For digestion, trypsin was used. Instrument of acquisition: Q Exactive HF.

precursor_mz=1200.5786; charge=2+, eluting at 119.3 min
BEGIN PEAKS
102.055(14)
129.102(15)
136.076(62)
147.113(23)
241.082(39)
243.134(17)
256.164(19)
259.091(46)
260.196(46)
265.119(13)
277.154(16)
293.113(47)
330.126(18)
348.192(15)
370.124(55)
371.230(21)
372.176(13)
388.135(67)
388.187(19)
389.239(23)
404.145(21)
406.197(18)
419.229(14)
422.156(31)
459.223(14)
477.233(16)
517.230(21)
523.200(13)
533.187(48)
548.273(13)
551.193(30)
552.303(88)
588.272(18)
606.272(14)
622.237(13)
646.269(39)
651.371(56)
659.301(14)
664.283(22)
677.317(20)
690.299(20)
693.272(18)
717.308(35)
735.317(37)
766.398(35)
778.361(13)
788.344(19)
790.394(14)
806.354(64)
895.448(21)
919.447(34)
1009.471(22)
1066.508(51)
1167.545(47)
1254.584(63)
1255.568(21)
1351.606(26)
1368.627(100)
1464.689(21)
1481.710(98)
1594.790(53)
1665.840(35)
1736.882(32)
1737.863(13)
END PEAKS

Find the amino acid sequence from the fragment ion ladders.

A neutral mass of 2399.143 Da follows from the precursor at m/z 1200.5786 with charge 2+.

y series, reading in from the C-terminus, initial value water plus a proton (19.018):
y1 147.113: +128.095 = K
y2 260.196: +113.083 = L/I
y3 389.239: +129.043 = E
y4 552.303: +163.064 = Y
y5 651.371: +99.068 = V
y6 766.398: +115.027 = D
y7 895.448: +129.050 = E
y9 1066.508: +171.060 = a gap that fits G + N (order open)
y10 1167.545: +101.037 = T
y11 1254.584: +87.039 = S
y12 1368.627: +114.043 = N
y13 1481.710: +113.083 = L/I
y14 1594.790: +113.080 = L/I
y15 1665.840: +71.050 = A
y16 1736.882: +71.042 = A
Gap from the last y ion to MH+: 663.27 = a gap (residues unknown)

Take a proton (1.007) as the start and read the b series from the N-terminus:
b2 259.091: +258.084 = possibly E + E
b3 388.135: +129.044 = E
b4 551.193: +163.058 = Y
b5 664.283: +113.090 = L/I
b6 735.317: +71.034 = A
b7 806.354: +71.037 = A
b8 919.447: +113.093 = L/I

The steps fix <gap 258.084>EYLAALLNST<gap 171.060>EDVYELK, where a mass stands for residues that they leave open. Each L may be isoleucine.

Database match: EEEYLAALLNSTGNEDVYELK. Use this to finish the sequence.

- EE: calculated 258.085, observed 258.084
- GN: calculated 171.064, observed 171.060
Calculated mass 2399.138 Da; observed 2399.143 Da.

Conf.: 99%
Assigned peaks:
1368.627: y12
1481.710: y13
552.303: y4
388.135: b3
806.354: b7
1254.584: y11
136.076: imm Y
651.371: y5
370.124: b3-H2O
1594.790: y14
1066.508: y9
533.187: b4-H2O
293.113: internal EY
1167.545: y10
259.091: b2
260.196: y2
241.082: b2-H2O
646.269: b5-H2O
735.317: b6
1665.840: y15
717.308: b6-H2O
766.398: y6
919.447: b8
1736.882: y16
422.156: internal EEY
551.193: b4
1351.606: y12-NH3
147.113: y1
389.239: y3
1009.471: y8
664.283: b5
371.230: y3-H2O
404.145: internal EEY-H2O
1464.689: y13-NH3
895.448: y7
388.187: internal EYL-H2O
256.164: internal LAA
788.344: b7-H2O
406.197: internal EYL
243.134: internal EL
277.154: internal YL
477.233: internal EYLA
348.192: internal YLA
129.102: y1-H2O
102.055: a1
419.229: internal YLAA
523.200: a4
778.361: a7
265.119: internal EY-CO